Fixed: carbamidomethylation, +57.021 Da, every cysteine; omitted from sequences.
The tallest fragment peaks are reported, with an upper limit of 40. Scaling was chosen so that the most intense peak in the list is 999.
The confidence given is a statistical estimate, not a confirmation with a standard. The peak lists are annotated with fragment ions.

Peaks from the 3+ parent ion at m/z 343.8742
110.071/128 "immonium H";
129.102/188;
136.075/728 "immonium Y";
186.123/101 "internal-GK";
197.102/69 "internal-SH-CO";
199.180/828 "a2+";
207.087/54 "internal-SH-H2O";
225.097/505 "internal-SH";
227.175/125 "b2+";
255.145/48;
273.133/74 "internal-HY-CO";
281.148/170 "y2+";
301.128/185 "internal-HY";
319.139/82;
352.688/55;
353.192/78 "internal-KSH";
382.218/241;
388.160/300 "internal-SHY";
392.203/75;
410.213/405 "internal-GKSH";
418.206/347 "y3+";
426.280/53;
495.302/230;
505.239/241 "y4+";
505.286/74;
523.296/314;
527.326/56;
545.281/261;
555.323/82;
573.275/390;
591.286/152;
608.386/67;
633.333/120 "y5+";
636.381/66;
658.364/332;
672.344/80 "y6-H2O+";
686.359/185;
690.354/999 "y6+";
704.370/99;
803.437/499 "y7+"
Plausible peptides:
1. IILGKSHYV (secure, 99%)
Modifications: none
Elemental formula: C49H80N12O12
Mass error: -1.1 ppm
Cleavages seen: 6 of 8
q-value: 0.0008
Neutral mass: 1028.601 Da
Order not shown by the fragments: Y8-V9

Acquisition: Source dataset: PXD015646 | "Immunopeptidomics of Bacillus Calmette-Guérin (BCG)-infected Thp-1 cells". Recorded for this sample: organism: Homo sapiens infected with Mycobacterium bovis BCG; strain: THP-1; material: macrophage-like cells (PMA-differentiated); treatment: infection with BCG-GFP; extract: HLA class I-bound peptides (W6/32 immunoprecipitation); fraction: pooled odd HPLC fractions. No protease was added before measurement. Run on Orbitrap Fusion Lumos.